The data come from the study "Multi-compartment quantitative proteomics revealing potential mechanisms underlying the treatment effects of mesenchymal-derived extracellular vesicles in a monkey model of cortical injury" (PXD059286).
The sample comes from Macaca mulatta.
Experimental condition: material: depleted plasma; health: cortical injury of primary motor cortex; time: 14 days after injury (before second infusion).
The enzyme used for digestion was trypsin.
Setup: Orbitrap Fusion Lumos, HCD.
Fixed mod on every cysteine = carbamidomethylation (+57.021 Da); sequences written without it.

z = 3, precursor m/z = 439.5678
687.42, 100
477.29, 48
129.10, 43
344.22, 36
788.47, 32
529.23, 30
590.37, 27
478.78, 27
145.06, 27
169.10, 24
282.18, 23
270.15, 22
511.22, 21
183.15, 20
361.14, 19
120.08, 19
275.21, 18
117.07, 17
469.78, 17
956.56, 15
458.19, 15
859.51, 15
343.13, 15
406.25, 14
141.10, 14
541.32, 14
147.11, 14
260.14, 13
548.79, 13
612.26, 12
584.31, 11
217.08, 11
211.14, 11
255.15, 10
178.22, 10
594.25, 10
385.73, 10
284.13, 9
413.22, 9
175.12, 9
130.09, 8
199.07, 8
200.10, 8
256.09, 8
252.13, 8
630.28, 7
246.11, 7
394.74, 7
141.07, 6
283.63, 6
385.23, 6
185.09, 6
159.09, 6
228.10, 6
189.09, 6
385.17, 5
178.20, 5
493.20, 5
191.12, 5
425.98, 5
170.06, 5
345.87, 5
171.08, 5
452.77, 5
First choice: SGTDPATPLAMKK [99%]
Modified residues: none
Chemical formula: C56H97N15O19S
Bonds covered: 11 of 12
Order not shown by the fragments: S1-G2
Peak labels:
- 117.07: a2
- 129.10: y1-H2O
- 130.09: y1-NH3
- 141.10: PA-CO internal
- 145.06: b2
- 147.11: y1
- 169.10: PA internal
- 183.15: PL-CO internal
- 189.09: TD-CO internal
- 199.07: TD-H2O internal
- 211.14: PL internal
- 217.08: TD internal
- 228.10: b3-H2O
- 246.11: b3
- 252.13: PAT-H2O internal
- 260.14: MK internal
- 270.15: PAT internal
- 275.21: y2
- 282.18: PLA internal
- 284.13: DPA internal
- 343.13: b4-H2O
- 344.22: y6++
- 361.14: b4
- 385.17: TDPA internal
- 385.73: y7-H2O++
- 394.74: y7++
- 406.25: y3
- 413.22: PLAM internal
- 458.19: b5
- 469.78: y9-H2O++
- 477.29: y4
- 478.78: y9++
- 511.22: b6-H2O
- 529.23: b6
- 541.32: PLAMK internal
- 590.37: y5
- 612.26: b7-H2O
- 630.28: b7
- 687.42: y6
- 788.47: y7
- 859.51: y8
- 956.56: y9